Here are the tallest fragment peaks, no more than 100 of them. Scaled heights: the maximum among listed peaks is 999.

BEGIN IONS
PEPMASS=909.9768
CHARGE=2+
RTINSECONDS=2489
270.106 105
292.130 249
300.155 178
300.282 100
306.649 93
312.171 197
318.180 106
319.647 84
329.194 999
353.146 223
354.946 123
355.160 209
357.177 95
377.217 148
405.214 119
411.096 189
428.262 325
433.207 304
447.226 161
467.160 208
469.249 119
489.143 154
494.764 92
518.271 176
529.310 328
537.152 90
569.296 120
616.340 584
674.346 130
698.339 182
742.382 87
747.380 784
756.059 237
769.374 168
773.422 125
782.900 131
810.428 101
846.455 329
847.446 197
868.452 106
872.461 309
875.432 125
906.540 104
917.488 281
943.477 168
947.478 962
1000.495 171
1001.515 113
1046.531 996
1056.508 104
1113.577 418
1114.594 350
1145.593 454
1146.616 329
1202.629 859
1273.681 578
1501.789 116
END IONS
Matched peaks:
y8+	947.478
y9+	1046.531
y10+	1145.593
y11+	1202.629
y12+	1273.681
y14+	1501.789
b3+	318.180
b4+	433.207
b7+	674.346
b8+	773.422
y14-H2O++	742.382
int. DLA	300.155
int. DLAG	357.177
Sequence: FAVDLAGVVPDMLC(cam)LAK
Probability: 90%
Formula: C82H135N19O23S2; Calculated monoisotopic mass: 1817.9420 Da; Mass error: -1.6 ppm; From protein: Adenosylmethionine-8-amino-7-oxononanoate aminotransferase (bioA, A0AAF1D818); Taxon: Myxococcus xanthus; Stretches of unproven order: F1-V3, P10-K17
Another precursor seems to contribute: AGYLPQEIAGLPDGTVVEAVMSTVPGR, 3+, precursor 909.80. Ions: b3+ 292.130, y3+ 329.194, b4+ 405.214, y4+ 428.262, y5+ 529.310, y6+ 616.340, y7+ 747.380, y8+ 846.455, y9+ 917.488

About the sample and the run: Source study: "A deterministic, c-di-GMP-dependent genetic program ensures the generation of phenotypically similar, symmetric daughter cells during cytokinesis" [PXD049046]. The origin of the sample is Myxococcus xanthus. Cells with biotin 100 µM and cephalexin 35 µg/ml for 4 h; RIPA lysis, streptavidin bead enrichment, on-bead trypsin digest, C18 desalting; nanoLC C18 40 min gradient, Orbitrap Exploris 480, data-dependent acquisition. Sample details: material: cells; treatment: biotin 100 µM and cephalexin 35 µg/ml; time: 4 h; medium: 1% CTT liquid medium; extract: streptavidin enrichment of biotinylated proteins, on-bead tryptic digest. Proteins were subjected to digestion with trypsin. Fragment spectra were generated by HCD and measured on Orbitrap Exploris 480.